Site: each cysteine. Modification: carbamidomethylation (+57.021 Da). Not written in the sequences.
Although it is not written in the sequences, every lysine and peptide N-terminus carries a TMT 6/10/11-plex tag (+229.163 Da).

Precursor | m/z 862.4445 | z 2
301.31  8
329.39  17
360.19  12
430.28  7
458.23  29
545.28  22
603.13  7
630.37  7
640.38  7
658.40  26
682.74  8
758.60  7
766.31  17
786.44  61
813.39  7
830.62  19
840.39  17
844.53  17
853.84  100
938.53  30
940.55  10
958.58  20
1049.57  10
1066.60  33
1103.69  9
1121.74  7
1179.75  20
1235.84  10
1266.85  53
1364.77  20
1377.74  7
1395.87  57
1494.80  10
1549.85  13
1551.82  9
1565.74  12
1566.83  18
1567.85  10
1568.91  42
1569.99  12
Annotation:
301.31  a1
329.39  b1
360.19  y3
430.28  a2
458.23  b2
545.28  b3
603.13  y5
630.37  a4
640.38  b4-H2O
658.40  b4
758.60  a5
766.31  y6
786.44  b5
840.39  b6-NH3
853.84  prec-H2O 2+
938.53  y8
940.55  b7-H2O
958.58  b7
1049.57  y9-NH3
1066.60  y9
1103.69  b8-H2O
1121.74  b8
1179.75  y10
1235.84  b9
1266.85  y11
1364.77  b10
1377.74  y12-H2O
1395.87  y12
1549.85  b12
Sequences that fit:
- VESLQATYNEANR (99%)
Theoretical neutral mass: 1722.8740 Da; Mass error: +0.3 ppm; Intensity explained: 80%; Bond coverage: 10 of 12; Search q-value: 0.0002; Protein's organism: Paratrimastix pyriformis; Stretches of unproven order: A6-T7, A11-N12

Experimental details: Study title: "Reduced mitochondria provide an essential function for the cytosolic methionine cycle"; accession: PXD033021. The sample was taken from Paratrimastix pyriformis. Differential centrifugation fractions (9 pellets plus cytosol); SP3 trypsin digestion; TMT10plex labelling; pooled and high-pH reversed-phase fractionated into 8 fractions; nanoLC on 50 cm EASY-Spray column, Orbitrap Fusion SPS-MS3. Recorded for this sample: material: cells; tmt channels: differential centrifugation subcellular fractions (LOPIT). Protein cleavage by trypsin. The instrument in this experiment was Orbitrap Fusion; ions were fragmented by CID. Expect fragment mass errors of up to 0.5 m/z.